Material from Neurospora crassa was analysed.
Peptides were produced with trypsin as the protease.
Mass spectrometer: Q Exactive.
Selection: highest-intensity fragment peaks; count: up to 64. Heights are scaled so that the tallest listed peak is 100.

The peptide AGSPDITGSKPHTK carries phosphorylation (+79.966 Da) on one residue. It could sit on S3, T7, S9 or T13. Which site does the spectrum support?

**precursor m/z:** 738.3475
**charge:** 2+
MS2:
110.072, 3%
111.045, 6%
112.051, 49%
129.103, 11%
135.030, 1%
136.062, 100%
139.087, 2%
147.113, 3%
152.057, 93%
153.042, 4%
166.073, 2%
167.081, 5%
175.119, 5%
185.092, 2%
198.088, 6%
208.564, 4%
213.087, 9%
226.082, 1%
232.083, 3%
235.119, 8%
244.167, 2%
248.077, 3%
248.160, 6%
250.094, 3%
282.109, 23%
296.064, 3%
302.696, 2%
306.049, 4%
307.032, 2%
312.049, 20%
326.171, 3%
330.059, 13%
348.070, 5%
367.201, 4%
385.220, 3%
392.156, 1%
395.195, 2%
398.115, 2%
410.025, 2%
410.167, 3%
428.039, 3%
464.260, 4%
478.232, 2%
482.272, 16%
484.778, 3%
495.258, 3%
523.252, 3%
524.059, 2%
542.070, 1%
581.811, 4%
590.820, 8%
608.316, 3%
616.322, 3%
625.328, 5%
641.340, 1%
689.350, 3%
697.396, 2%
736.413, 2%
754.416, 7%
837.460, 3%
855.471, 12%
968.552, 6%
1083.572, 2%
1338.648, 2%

Agreement with y11²⁺ at 590.820, y8 at 855.471 and y9 at 968.552 is found for S3 but not for T7. A modification at S3 accounts for y11²⁺ at 590.820, y7 at 754.416 and y8 at 855.471, whereas one at S9 does not. For y4 at 482.272, y11²⁺ at 590.820 and y8 at 855.471, S3 gives a match and placement on T13 gives none. With the modification at S3, the peptide reads AGS[Phospho]PDITGSKPHTK.

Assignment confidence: confident
Ions assigned: {"482.27": "y4", "855.47": "y8", "129.10": "y1-H2O", "590.82": "y11²⁺", "754.42": "y7", "198.09": "b3-H3PO4", "968.55": "y9", "248.16": "y2", "625.33": "y12-H3PO4²⁺", "464.26": "y4-H2O", "581.81": "y11-H2O²⁺", "484.78": "y9²⁺", "110.07": "imm(H)", "837.46": "y8-H2O", "689.35": "p-H3PO4²⁺", "147.11": "y1", "523.25": "b6-H3PO4", "385.22": "y3", "326.17": "int(PDI)", "296.06": "b3", "410.17": "b5-H3PO4", "1083.57": "y10", "736.41": "y7-H2O", "697.40": "y6"}